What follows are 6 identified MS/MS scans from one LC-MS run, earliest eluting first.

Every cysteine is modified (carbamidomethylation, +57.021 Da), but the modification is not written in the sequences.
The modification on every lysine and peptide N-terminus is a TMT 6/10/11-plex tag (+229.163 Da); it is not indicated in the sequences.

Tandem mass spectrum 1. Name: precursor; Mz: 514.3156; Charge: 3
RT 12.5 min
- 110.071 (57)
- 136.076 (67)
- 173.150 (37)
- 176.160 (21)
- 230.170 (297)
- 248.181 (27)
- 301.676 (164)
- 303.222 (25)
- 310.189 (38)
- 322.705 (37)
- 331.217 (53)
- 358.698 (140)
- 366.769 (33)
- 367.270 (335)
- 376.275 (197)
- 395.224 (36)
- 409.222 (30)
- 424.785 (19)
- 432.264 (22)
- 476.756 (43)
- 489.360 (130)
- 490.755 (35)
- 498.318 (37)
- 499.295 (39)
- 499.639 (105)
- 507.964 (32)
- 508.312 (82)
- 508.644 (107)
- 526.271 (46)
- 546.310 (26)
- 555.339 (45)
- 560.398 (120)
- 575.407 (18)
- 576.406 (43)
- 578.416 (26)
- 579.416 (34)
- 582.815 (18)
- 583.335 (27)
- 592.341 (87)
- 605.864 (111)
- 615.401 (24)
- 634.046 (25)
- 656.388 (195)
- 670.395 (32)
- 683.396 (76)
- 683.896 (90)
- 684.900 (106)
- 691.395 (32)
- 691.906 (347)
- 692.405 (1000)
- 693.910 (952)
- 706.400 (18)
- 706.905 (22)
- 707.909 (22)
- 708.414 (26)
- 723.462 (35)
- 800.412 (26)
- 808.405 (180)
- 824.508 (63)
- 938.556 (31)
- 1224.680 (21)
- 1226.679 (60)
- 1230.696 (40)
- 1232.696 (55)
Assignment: TTNFDKK (prob. 99%)
Interpreted peaks:
- 110.071 (57) [?]
- 136.076 (67) [?]
- 173.150 (37) [?]
- 176.160 (21) [?]
- 230.170 (297) [whole tag]
- 248.181 (27) [?]
- 301.676 (164) [?]
- 303.222 (25) [a1]
- 310.189 (38) [?]
- 322.705 (37) [?]
- 331.217 (53) [b1]
- 358.698 (140) [?]
- 366.769 (33) [?]
- 367.270 (335) [y2^2]
- 376.275 (197) [y1]
- 395.224 (36) [?]
- 409.222 (30) [?]
- 424.785 (19) [y3^2]
- 432.264 (22) [b2]
- 476.756 (43) [?]
- 489.360 (130) [?]
- 490.755 (35) [?]
- 498.318 (37) [y4^2]
- 499.295 (39) [?]
- 499.639 (105) [?]
- 507.964 (32) [?]
- 508.312 (82) [parent-H2O^3]
- 508.644 (107) [parent-NH3^3]
- 526.271 (46) [?]
- 546.310 (26) [b3]
- 555.339 (45) [y5^2]
- 560.398 (120) [?]
- 575.407 (18) [?]
- 576.406 (43) [?]
- 578.416 (26) [?]
- 579.416 (34) [?]
- 582.815 (18) [?]
- 583.335 (27) [b6^2]
- 592.341 (87) [?]
- 605.864 (111) [y6^2]
- 615.401 (24) [?]
- 634.046 (25) [?]
- 656.388 (195) [?]
- 670.395 (32) [?]
- 683.396 (76) [?]
- 683.896 (90) [?]
- 684.900 (106) [?]
- 691.395 (32) [?]
- 691.906 (347) [?]
- 692.405 (1000) [?]
- 693.910 (952) [?]
- 706.400 (18) [?]
- 706.905 (22) [?]
- 707.909 (22) [?]
- 708.414 (26) [?]
- 723.462 (35) [?]
- 800.412 (26) [?]
- 808.405 (180) [b5]
- 824.508 (63) [?]
- 938.556 (31) [?]
- 1224.680 (21) [?]
- 1226.679 (60) [?]
- 1230.696 (40) [?]
- 1232.696 (55) [?]

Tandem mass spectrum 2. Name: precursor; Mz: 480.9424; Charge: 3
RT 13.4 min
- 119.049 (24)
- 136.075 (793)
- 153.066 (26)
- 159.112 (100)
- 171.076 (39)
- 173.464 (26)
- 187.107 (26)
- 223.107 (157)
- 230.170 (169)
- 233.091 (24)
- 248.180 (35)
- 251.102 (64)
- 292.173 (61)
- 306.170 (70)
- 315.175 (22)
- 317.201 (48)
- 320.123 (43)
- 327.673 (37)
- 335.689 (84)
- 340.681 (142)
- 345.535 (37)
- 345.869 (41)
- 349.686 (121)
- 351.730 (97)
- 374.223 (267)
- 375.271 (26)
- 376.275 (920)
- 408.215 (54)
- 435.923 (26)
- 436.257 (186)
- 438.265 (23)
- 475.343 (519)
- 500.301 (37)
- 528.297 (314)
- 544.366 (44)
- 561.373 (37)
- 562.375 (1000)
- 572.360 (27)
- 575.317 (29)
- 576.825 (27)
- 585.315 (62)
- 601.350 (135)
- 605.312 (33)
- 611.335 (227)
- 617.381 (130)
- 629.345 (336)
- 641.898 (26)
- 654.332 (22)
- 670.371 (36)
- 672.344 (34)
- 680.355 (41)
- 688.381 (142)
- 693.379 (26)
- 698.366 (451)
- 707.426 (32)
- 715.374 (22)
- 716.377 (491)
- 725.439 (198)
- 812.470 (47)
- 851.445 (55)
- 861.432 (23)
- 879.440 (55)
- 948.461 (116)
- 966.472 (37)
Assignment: SGPGTSYSVK (prob. 99%)
Interpreted peaks:
- 119.049 (24) [?]
- 136.075 (793) [imm Y]
- 153.066 (26) [?]
- 159.112 (100) [int(SV-CO)]
- 171.076 (39) [?]
- 173.464 (26) [?]
- 187.107 (26) [int(SV)]
- 223.107 (157) [int(SY-CO)]
- 230.170 (169) [whole tag]
- 233.091 (24) [int(SY-H2O)]
- 248.180 (35) [?]
- 251.102 (64) [int(SY)]
- 292.173 (61) [?]
- 306.170 (70) [?]
- 315.175 (22) [?]
- 317.201 (48) [b1]
- 320.123 (43) [?]
- 327.673 (37) [?]
- 335.689 (84) [?]
- 340.681 (142) [?]
- 345.535 (37) [?]
- 345.869 (41) [?]
- 349.686 (121) [?]
- 351.730 (97) [?]
- 374.223 (267) [b2]
- 375.271 (26) [?]
- 376.275 (920) [y1]
- 408.215 (54) [?]
- 435.923 (26) [?]
- 436.257 (186) [?]
- 438.265 (23) [?]
- 475.343 (519) [y2]
- 500.301 (37) [a4]
- 528.297 (314) [b4]
- 544.366 (44) [y3-H2O]
- 561.373 (37) [?]
- 562.375 (1000) [y3]
- 572.360 (27) [?]
- 575.317 (29) [?]
- 576.825 (27) [?]
- 585.315 (62) [?]
- 601.350 (135) [a5]
- 605.312 (33) [?]
- 611.335 (227) [b5-H2O]
- 617.381 (130) [?]
- 629.345 (336) [b5]
- 641.898 (26) [?]
- 654.332 (22) [?]
- 670.371 (36) [?]
- 672.344 (34) [?]
- 680.355 (41) [?]
- 688.381 (142) [a6]
- 693.379 (26) [?]
- 698.366 (451) [b6-H2O]
- 707.426 (32) [y4-H2O]
- 715.374 (22) [?]
- 716.377 (491) [b6]
- 725.439 (198) [y4]
- 812.470 (47) [y5]
- 851.445 (55) [a7]
- 861.432 (23) [b7-H2O]
- 879.440 (55) [b7]
- 948.461 (116) [b8-H2O]
- 966.472 (37) [b8]

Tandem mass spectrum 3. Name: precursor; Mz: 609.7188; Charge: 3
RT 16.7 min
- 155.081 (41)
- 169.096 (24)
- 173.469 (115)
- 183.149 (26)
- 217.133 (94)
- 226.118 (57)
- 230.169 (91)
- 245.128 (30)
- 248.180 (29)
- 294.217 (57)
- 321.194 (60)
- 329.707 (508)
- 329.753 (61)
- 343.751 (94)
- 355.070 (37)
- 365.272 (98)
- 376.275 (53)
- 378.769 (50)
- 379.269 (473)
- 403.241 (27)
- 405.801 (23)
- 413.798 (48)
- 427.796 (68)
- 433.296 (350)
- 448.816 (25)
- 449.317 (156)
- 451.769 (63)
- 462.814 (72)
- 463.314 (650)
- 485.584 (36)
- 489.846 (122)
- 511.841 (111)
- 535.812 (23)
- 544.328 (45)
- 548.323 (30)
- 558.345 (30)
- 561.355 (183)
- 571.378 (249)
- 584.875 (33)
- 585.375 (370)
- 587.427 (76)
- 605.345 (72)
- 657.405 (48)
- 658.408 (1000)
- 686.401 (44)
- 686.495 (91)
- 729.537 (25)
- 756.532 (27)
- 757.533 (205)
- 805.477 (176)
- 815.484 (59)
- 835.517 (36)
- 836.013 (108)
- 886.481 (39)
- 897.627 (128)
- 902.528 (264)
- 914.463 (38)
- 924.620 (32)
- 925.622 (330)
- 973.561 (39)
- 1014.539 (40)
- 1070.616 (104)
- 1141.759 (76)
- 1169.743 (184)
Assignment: KVAPAPFPQGK (prob. 99%)
Interpreted peaks:
- 155.081 (41) [?]
- 169.096 (24) [int(AP)]
- 173.469 (115) [?]
- 183.149 (26) [?]
- 217.133 (94) [int(PF-CO)]
- 226.118 (57) [int(PQ)]
- 230.169 (91) [whole tag]
- 245.128 (30) [int(PF)]
- 248.180 (29) [?]
- 294.217 (57) [b1^2]
- 321.194 (60) [y4-NH3^2]
- 329.707 (508) [y4^2]
- 329.753 (61) [?]
- 343.751 (94) [b2^2]
- 355.070 (37) [?]
- 365.272 (98) [?]
- 376.275 (53) [y1]
- 378.769 (50) [?]
- 379.269 (473) [b3^2]
- 403.241 (27) [y5^2]
- 405.801 (23) [?]
- 413.798 (48) [?]
- 427.796 (68) [b4^2]
- 433.296 (350) [y2]
- 448.816 (25) [?]
- 449.317 (156) [?]
- 451.769 (63) [y6^2]
- 462.814 (72) [?]
- 463.314 (650) [b5^2]
- 485.584 (36) [?]
- 489.846 (122) [?]
- 511.841 (111) [b6^2]
- 535.812 (23) [y8^2]
- 544.328 (45) [y3-NH3]
- 548.323 (30) [?]
- 558.345 (30) [?]
- 561.355 (183) [y3]
- 571.378 (249) [?]
- 584.875 (33) [?]
- 585.375 (370) [b7^2]
- 587.427 (76) [b1]
- 605.345 (72) [?]
- 657.405 (48) [?]
- 658.408 (1000) [y4]
- 686.401 (44) [?]
- 686.495 (91) [b2]
- 729.537 (25) [a3]
- 756.532 (27) [?]
- 757.533 (205) [b3]
- 805.477 (176) [y5]
- 815.484 (59) [?]
- 835.517 (36) [?]
- 836.013 (108) [?]
- 886.481 (39) [?]
- 897.627 (128) [a5]
- 902.528 (264) [y6]
- 914.463 (38) [?]
- 924.620 (32) [?]
- 925.622 (330) [b5]
- 973.561 (39) [y7]
- 1014.539 (40) [?]
- 1070.616 (104) [y8]
- 1141.759 (76) [?]
- 1169.743 (184) [b7]

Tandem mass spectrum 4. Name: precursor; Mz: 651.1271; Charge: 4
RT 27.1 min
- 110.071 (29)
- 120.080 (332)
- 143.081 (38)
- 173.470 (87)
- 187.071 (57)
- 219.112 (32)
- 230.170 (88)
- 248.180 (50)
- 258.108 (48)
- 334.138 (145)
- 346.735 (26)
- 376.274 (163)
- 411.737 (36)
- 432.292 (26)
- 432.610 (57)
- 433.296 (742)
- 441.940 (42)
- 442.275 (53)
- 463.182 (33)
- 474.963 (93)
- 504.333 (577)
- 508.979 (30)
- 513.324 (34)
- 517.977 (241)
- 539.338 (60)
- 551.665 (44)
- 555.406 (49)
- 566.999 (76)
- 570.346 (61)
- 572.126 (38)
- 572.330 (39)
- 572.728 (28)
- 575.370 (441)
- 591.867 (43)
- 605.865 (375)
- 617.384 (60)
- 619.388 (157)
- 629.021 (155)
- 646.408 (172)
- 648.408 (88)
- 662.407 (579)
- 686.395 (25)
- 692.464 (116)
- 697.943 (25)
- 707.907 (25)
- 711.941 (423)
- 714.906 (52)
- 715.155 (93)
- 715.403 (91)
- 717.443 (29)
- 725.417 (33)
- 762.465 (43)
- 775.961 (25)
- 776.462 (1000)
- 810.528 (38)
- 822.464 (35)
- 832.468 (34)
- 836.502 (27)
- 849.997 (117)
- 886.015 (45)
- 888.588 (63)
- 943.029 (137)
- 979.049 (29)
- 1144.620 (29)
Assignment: LVLHPVHGGAIVEFADAAAAGK (prob. 99%)
Interpreted peaks:
- 110.071 (29) [imm H]
- 120.080 (332) [imm F]
- 143.081 (38) [int(AA)]
- 173.470 (87) [?]
- 187.071 (57) [int(AD)]
- 219.112 (32) [int(FA)]
- 230.170 (88) [whole tag]
- 248.180 (50) [?]
- 258.108 (48) [int(ADA)]
- 334.138 (145) [int(FAD)]
- 346.735 (26) [b4^2]
- 376.274 (163) [y1]
- 411.737 (36) [?]
- 432.292 (26) [?]
- 432.610 (57) [?]
- 433.296 (742) [y2]
- 441.940 (42) [b11^3]
- 442.275 (53) [b11^3 isotope]
- 463.182 (33) [int(EFAD)]
- 474.963 (93) [b12^3]
- 504.333 (577) [y3]
- 508.979 (30) [?]
- 513.324 (34) [b7^2]
- 517.977 (241) [b13^3]
- 539.338 (60) [?]
- 551.665 (44) [?]
- 555.406 (49) [b3]
- 566.999 (76) [b14^3]
- 570.346 (61) [b9^2]
- 572.126 (38) [?]
- 572.330 (39) [?]
- 572.728 (28) [?]
- 575.370 (441) [y4]
- 591.867 (43) [?]
- 605.865 (375) [b10^2]
- 617.384 (60) [?]
- 619.388 (157) [?]
- 629.021 (155) [b16^3]
- 646.408 (172) [y5]
- 648.408 (88) [?]
- 662.407 (579) [b11^2]
- 686.395 (25) [?]
- 692.464 (116) [b4]
- 697.943 (25) [?]
- 707.907 (25) [?]
- 711.941 (423) [b12^2]
- 714.906 (52) [?]
- 715.155 (93) [?]
- 715.403 (91) [?]
- 717.443 (29) [y6]
- 725.417 (33) [?]
- 762.465 (43) [?]
- 775.961 (25) [?]
- 776.462 (1000) [b13^2]
- 810.528 (38) [?]
- 822.464 (35) [?]
- 832.468 (34) [y7]
- 836.502 (27) [?]
- 849.997 (117) [b14^2]
- 886.015 (45) [?]
- 888.588 (63) [b6]
- 943.029 (137) [b16^2]
- 979.049 (29) [?]
- 1144.620 (29) [?]

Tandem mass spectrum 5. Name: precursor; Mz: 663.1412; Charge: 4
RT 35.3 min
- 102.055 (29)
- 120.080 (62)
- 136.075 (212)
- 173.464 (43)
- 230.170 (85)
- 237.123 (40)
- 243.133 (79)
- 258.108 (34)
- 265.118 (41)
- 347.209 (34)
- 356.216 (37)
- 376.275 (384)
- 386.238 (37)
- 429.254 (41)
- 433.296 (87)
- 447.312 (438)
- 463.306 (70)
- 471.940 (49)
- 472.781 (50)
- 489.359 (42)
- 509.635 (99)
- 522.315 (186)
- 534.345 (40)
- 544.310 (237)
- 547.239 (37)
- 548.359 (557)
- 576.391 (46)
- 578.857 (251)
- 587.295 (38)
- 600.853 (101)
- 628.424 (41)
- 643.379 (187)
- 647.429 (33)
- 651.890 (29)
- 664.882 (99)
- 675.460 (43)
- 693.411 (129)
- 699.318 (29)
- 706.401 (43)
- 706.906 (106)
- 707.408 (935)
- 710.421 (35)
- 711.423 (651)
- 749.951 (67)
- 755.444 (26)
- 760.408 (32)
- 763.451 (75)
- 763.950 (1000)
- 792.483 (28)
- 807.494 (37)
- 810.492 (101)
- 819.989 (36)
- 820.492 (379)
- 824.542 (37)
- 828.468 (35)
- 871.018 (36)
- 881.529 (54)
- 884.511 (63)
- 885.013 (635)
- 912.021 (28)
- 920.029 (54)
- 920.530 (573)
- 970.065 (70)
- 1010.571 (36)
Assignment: NQDKVIEQLLEAVYTAK (prob. 99%)
Interpreted peaks:
- 102.055 (29) [imm E]
- 120.080 (62) [?]
- 136.075 (212) [imm Y]
- 173.464 (43) [?]
- 230.170 (85) [whole tag]
- 237.123 (40) [int(YT-CO)]
- 243.133 (79) [int(IE)]
- 258.108 (34) [int(EQ)]
- 265.118 (41) [int(YT)]
- 347.209 (34) [y4-H2O^2]
- 356.216 (37) [y4^2]
- 376.275 (384) [y1]
- 386.238 (37) [?]
- 429.254 (41) [?]
- 433.296 (87) [?]
- 447.312 (438) [y2]
- 463.306 (70) [?]
- 471.940 (49) [?]
- 472.781 (50) [b4^2]
- 489.359 (42) [?]
- 509.635 (99) [?]
- 522.315 (186) [b5^2]
- 534.345 (40) [?]
- 544.310 (237) [?]
- 547.239 (37) [?]
- 548.359 (557) [y3]
- 576.391 (46) [?]
- 578.857 (251) [b6^2]
- 587.295 (38) [b3]
- 600.853 (101) [?]
- 628.424 (41) [?]
- 643.379 (187) [b7^2]
- 647.429 (33) [?]
- 651.890 (29) [?]
- 664.882 (99) [?]
- 675.460 (43) [?]
- 693.411 (129) [y4-H2O]
- 699.318 (29) [?]
- 706.401 (43) [?]
- 706.906 (106) [?]
- 707.408 (935) [b8^2]
- 710.421 (35) [?]
- 711.423 (651) [y4]
- 749.951 (67) [?]
- 755.444 (26) [?]
- 760.408 (32) [?]
- 763.451 (75) [?]
- 763.950 (1000) [b9^2]
- 792.483 (28) [y5-H2O]
- 807.494 (37) [?]
- 810.492 (101) [y5]
- 819.989 (36) [?]
- 820.492 (379) [b10^2]
- 824.542 (37) [?]
- 828.468 (35) [?]
- 871.018 (36) [?]
- 881.529 (54) [y6]
- 884.511 (63) [?]
- 885.013 (635) [b11^2]
- 912.021 (28) [b12-NH3^2]
- 920.029 (54) [?]
- 920.530 (573) [b12^2]
- 970.065 (70) [b13^2]
- 1010.571 (36) [y7]

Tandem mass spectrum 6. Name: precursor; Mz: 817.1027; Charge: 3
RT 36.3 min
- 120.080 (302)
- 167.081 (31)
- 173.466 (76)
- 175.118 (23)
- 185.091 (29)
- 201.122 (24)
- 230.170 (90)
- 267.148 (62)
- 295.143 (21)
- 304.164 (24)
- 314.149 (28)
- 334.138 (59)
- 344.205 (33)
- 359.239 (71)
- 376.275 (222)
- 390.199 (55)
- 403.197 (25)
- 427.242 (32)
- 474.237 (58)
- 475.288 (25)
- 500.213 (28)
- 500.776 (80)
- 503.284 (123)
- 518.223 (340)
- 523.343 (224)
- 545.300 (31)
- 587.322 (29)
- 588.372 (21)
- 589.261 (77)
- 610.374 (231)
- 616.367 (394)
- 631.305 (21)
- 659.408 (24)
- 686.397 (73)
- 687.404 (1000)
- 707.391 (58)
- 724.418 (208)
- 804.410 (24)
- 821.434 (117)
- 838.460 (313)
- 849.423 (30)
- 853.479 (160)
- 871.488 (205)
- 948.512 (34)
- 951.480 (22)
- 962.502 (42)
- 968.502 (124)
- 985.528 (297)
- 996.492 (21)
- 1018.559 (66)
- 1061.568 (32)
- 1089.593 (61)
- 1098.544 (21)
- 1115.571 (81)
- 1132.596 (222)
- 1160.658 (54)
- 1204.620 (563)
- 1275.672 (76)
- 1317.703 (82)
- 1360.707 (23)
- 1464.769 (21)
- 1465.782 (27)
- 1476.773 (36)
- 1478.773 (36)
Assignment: CIIAPSFADIFFNNSFK (prob. 99%)
Interpreted peaks:
- 120.080 (302) [imm F]
- 167.081 (31) [int(PS-H2O)]
- 173.466 (76) [?]
- 175.118 (23) [?]
- 185.091 (29) [int(PS)]
- 201.122 (24) [?]
- 230.170 (90) [whole tag]
- 267.148 (62) [int(FF-CO)]
- 295.143 (21) [int(FF)]
- 304.164 (24) [?]
- 314.149 (28) [?]
- 334.138 (59) [int(FAD)]
- 344.205 (33) [?]
- 359.239 (71) [?]
- 376.275 (222) [y1]
- 390.199 (55) [b1]
- 403.197 (25) [int(APSF)]
- 427.242 (32) [?]
- 474.237 (58) [?]
- 475.288 (25) [a2]
- 500.213 (28) [?]
- 500.776 (80) [?]
- 503.284 (123) [b2]
- 518.223 (340) [int(PSFAD)]
- 523.343 (224) [y2]
- 545.300 (31) [?]
- 587.322 (29) [?]
- 588.372 (21) [a3]
- 589.261 (77) [?]
- 610.374 (231) [y3]
- 616.367 (394) [b3]
- 631.305 (21) [int(PSFADI)]
- 659.408 (24) [a4]
- 686.397 (73) [?]
- 687.404 (1000) [b4]
- 707.391 (58) [y4-NH3]
- 724.418 (208) [y4]
- 804.410 (24) [?]
- 821.434 (117) [y5-NH3]
- 838.460 (313) [y5]
- 849.423 (30) [?]
- 853.479 (160) [b6-H2O]
- 871.488 (205) [b6]
- 948.512 (34) [?]
- 951.480 (22) [?]
- 962.502 (42) [?]
- 968.502 (124) [y6-NH3]
- 985.528 (297) [y6]
- 996.492 (21) [?]
- 1018.559 (66) [b7]
- 1061.568 (32) [?]
- 1089.593 (61) [b8]
- 1098.544 (21) [?]
- 1115.571 (81) [y7-NH3]
- 1132.596 (222) [y7]
- 1160.658 (54) [?]
- 1204.620 (563) [b9]
- 1275.672 (76) [?]
- 1317.703 (82) [b10]
- 1360.707 (23) [y9]
- 1464.769 (21) [b11]
- 1465.782 (27) [b11 isotope]
- 1476.773 (36) [?]
- 1478.773 (36) [?]

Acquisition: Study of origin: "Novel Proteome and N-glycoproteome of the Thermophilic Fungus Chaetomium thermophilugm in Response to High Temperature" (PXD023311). Derived from Thermochaetoides thermophila. Recorded for this sample: strain: CGMCC 3.17990; material: mycelium; medium: CCM medium; time: 3 days growth; temperature: 30, 50 and 55 °C mixed in one TMT set; fraction: 13. Peptides were produced with trypsin as the protease. Tandem mass spectra were obtained on Q Exactive Plus by means of HCD fragmentation.